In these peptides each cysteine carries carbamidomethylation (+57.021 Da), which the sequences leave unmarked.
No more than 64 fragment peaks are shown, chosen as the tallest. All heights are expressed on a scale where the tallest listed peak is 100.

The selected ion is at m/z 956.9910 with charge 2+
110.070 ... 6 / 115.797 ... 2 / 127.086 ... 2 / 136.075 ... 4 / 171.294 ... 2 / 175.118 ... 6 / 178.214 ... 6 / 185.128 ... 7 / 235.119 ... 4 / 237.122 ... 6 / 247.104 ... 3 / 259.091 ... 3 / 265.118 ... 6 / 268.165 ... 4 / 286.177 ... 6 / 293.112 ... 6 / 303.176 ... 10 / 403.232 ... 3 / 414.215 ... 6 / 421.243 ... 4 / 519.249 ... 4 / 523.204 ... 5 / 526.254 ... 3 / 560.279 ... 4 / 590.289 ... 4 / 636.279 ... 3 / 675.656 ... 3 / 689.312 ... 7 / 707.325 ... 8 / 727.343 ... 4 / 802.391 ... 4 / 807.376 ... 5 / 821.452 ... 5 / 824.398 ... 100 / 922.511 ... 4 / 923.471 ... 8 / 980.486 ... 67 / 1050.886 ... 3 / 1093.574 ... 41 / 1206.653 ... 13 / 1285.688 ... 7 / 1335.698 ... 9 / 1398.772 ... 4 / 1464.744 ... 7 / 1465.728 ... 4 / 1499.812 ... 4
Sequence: LATYEEILGVPHASEQR - 99%
Modified residues: none | Formula: C84H133N23O28 | Monoisotopic mass: 1911.9690 Da | Precursor mass error: -0.8 ppm | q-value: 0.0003 | Observed mass: 1911.967 Da | Order not fixed by the main ion series: L1-A2, S14-E15
Annotation:
mz,ion
110.070,Imm-H
136.075,Imm-Y
175.118,y1
185.128,b2
235.119,int PH
237.122,int TY-CO
259.091,int EE
265.118,int TY
268.165,b3-H2O
286.177,b3
293.112,int YE
303.176,y2
414.215,y3-H2O
519.249,y4
523.204,int TYEE
560.279,b5-H2O
590.289,y5
689.312,b6-H2O
707.325,b6
727.343,y6
802.391,b7-H2O
807.376,y7-NH3
824.398,y7
923.471,y8
980.486,y9
1093.574,y10
1206.653,y11
1335.698,y12
1464.744,y13

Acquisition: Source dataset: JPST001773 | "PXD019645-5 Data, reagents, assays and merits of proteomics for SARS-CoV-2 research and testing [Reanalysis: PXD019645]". The protein sample was treated with trypsin for digestion. Acquired on Orbitrap Fusion Lumos.